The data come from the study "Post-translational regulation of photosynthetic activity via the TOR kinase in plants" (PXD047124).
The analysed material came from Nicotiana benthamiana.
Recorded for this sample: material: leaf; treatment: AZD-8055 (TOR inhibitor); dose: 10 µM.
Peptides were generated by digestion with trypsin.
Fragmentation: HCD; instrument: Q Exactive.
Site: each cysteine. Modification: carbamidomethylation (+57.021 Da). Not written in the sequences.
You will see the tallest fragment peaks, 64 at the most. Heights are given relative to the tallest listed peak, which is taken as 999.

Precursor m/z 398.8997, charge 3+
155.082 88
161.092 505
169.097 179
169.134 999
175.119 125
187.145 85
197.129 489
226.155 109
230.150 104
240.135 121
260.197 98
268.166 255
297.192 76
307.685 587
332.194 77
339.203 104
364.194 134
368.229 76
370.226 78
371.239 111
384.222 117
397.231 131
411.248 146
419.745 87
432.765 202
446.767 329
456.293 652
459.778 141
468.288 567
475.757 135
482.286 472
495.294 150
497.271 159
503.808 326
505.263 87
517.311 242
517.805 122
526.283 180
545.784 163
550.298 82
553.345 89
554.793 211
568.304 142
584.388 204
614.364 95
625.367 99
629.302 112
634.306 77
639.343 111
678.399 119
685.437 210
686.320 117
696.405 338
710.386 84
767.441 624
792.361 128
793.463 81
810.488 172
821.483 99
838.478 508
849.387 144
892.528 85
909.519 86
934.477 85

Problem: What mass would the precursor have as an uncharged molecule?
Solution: Multiplying (m/z − 1.00728) by 3 gives a neutral mass of 1193.677 Da.

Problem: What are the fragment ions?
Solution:
161.09	y2 +AA
226.16	b2 +KP
297.19	b3 +A
821.48	b8
411.25	b8^2
892.53	b9 +A
446.77	b9^2
482.29	b10^2 +A
517.81	b11^2 +A

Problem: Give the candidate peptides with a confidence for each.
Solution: {"KPAVEKAPAAAAA": "very high"}

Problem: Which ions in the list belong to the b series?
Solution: b2, b3, b8, b9, b10 and b11.